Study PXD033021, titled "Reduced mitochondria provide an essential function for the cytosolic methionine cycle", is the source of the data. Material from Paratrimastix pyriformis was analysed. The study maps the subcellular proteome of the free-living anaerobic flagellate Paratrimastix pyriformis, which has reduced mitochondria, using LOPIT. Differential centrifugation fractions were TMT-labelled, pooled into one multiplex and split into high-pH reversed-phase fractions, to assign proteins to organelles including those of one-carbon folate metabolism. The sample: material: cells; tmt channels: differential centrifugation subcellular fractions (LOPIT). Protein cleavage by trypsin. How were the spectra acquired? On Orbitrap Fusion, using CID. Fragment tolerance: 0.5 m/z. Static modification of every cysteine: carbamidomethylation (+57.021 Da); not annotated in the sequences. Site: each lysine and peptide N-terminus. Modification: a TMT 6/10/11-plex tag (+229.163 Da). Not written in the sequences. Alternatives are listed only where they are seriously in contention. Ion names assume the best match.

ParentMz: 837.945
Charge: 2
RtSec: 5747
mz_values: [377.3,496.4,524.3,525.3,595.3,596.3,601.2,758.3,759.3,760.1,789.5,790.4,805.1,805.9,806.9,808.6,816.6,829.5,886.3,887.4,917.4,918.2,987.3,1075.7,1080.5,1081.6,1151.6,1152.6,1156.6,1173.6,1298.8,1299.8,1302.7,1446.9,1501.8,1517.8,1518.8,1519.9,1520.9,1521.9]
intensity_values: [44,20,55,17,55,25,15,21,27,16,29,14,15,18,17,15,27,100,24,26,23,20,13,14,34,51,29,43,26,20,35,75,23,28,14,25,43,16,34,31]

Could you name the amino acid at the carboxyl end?
R, arginine.

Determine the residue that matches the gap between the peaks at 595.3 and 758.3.
Observed 163.0, residue mass 163.1, matched to tyrosine (Y).

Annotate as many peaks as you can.
601.2 y5 | 789.5 y7 | 917.4 y8 | 1080.5 y9 | 1151.6 y10 | 1298.8 y11 | 377.3 b1 | 524.3 b2 | 595.3 b3 | 758.3 b4 | 886.3 b5 | 987.3 b6 | 1173.6 b8 | 1156.6 b8-NH3 | 496.4 a2 | 525.3 b2 13C | 596.3 b3 13C | 790.4 y7 13C

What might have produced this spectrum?
FFAYQTSVQQAR
ID confidence: 99%

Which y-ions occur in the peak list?
y5, y7, y8, y9, y10 and y11.

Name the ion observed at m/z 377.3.
Identity of m/z 377.3: b1 - the first residue (F), charge 1+.

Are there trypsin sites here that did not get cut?
No missed sites.

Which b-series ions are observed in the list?
b1, b2, b3, b4, b5, b6 and b8.